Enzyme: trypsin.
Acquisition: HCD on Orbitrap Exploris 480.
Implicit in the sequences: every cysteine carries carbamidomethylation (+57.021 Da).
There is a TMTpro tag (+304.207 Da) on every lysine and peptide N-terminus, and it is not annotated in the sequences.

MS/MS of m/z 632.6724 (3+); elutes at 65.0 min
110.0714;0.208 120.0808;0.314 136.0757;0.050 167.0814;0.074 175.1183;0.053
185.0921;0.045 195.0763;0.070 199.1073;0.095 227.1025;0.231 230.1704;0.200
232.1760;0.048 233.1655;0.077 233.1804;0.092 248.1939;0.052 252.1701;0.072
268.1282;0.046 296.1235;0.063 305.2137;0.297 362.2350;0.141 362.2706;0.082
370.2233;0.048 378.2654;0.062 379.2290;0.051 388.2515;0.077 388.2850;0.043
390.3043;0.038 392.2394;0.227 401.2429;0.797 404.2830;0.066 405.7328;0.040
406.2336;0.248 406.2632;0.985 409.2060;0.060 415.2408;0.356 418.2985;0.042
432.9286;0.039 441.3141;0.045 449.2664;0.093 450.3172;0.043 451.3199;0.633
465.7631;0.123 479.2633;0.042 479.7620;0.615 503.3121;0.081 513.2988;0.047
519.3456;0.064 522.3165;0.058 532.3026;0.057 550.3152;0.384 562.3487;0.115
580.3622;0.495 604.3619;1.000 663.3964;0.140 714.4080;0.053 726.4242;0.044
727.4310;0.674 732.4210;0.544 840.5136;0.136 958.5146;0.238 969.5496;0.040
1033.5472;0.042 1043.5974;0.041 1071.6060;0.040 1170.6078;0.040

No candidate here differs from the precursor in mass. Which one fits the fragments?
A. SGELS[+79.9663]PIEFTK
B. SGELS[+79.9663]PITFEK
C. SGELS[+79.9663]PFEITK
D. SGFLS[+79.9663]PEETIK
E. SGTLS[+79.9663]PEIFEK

Final answer: E, SGTLS[+79.9663]PEIFEK.

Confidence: 0.99
Marked peaks:
m/z 120.0808: Imm-F
m/z 305.2137: whole tag
m/z 449.2664: b2
m/z 451.3199: y1
m/z 522.3165: a3
m/z 532.3026: b3-H2O
m/z 550.3152: b3
m/z 562.3487: y2-H2O
m/z 580.3622: y2
m/z 663.3964: b4
m/z 727.4310: y3
m/z 732.4210: b5-H3PO4
m/z 840.5136: y4
m/z 958.5146: b7-H3PO4
m/z 969.5496: y5
m/z 1071.6060: b8-H3PO4